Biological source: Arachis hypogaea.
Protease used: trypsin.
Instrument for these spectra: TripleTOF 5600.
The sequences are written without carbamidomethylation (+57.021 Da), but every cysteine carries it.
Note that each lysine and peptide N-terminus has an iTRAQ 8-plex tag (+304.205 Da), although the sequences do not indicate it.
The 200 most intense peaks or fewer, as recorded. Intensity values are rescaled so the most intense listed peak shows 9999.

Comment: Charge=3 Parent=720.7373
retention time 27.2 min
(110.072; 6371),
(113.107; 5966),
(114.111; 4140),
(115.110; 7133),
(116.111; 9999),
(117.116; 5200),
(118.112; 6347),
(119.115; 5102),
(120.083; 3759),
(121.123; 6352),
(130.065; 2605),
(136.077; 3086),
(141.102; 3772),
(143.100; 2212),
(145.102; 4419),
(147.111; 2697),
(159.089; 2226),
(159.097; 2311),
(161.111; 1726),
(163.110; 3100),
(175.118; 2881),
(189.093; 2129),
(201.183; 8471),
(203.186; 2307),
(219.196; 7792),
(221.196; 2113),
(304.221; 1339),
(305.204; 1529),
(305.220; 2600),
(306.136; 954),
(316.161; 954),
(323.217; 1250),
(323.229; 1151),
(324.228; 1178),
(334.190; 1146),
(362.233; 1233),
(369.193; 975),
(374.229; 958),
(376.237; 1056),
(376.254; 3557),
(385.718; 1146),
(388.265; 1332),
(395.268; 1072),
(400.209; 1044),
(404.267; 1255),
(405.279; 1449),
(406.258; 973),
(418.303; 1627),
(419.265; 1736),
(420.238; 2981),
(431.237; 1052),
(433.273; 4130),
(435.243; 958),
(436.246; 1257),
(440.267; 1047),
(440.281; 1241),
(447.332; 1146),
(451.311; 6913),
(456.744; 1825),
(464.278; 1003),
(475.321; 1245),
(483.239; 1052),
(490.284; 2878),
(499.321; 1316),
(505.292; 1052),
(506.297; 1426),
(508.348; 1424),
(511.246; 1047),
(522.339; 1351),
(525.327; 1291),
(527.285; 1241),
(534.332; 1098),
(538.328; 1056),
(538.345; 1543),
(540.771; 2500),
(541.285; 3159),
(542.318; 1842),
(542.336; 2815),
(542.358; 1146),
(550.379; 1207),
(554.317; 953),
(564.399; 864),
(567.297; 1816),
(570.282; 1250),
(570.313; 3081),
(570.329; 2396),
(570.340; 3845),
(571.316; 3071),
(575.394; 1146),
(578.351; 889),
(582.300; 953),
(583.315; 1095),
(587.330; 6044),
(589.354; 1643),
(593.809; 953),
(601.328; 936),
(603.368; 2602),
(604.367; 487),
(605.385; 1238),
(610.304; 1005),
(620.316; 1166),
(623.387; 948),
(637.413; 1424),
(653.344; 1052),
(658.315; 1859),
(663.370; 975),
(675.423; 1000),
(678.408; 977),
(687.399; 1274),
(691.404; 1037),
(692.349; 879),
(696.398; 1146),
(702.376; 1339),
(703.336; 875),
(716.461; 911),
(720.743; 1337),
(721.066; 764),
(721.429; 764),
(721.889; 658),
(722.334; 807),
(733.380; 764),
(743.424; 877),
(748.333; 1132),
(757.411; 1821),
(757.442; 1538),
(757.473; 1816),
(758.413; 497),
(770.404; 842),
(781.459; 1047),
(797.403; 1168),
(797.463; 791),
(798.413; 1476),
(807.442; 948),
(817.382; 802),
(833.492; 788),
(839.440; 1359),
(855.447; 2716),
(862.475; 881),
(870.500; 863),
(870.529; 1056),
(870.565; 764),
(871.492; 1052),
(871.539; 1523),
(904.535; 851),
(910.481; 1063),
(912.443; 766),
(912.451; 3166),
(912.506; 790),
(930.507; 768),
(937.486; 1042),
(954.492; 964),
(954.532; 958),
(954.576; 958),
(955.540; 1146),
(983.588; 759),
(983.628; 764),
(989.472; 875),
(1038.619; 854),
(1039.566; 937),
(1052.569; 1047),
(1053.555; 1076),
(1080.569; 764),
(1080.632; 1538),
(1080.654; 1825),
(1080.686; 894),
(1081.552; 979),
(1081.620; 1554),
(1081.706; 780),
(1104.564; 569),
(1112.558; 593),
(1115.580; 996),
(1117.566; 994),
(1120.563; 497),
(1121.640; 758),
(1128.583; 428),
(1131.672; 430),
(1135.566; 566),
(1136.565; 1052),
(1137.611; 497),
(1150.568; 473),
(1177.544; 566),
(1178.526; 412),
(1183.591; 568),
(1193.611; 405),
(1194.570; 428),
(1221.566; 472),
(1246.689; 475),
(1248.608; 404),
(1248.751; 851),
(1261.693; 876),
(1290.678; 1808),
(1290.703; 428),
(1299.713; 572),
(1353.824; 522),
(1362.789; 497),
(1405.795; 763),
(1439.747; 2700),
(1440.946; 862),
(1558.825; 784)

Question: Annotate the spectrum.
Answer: 175.118 = y1, 490.284 = y4, 587.330 = y5, 757.442 = y7, 870.529 = y8, 983.588 = y9, 1080.654 = y10, 1248.751 = y12, 1362.789 = y14, 376.254 = b1, 433.273 = b2, 570.329 = b3, 334.190 = b4^2+, 798.413 = b5, 855.447 = b6, 912.451 = b7, 456.744 = b7^2+, 1080.569 = b9, 540.771 = b9^2+, 1290.678 = b11, 570.313 = y5-17, 405.279 = a2, 542.336 = a3, 720.743 = prec^3+, 324.228 = int. PII, 110.072 = immonium H, 113.107 = reporter, 114.111 = reporter, 115.110 = reporter, 116.111 = reporter, 117.116 = reporter, 118.112 = reporter, 119.115 = reporter, 121.123 = reporter

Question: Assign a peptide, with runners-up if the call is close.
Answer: AGHPMGGPAPIIAVPPAFR, 0.99

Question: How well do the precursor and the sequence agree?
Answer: The calculated m/z is 720.7400, so the error is -3.7 ppm.

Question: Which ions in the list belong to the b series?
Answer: b1, b2, b3, b4, b5, b6, b7, b9 and b11.

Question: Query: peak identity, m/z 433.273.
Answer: The ion observed at m/z 433.273 is b2. It represents the first 2 residues (AG), charge 1+.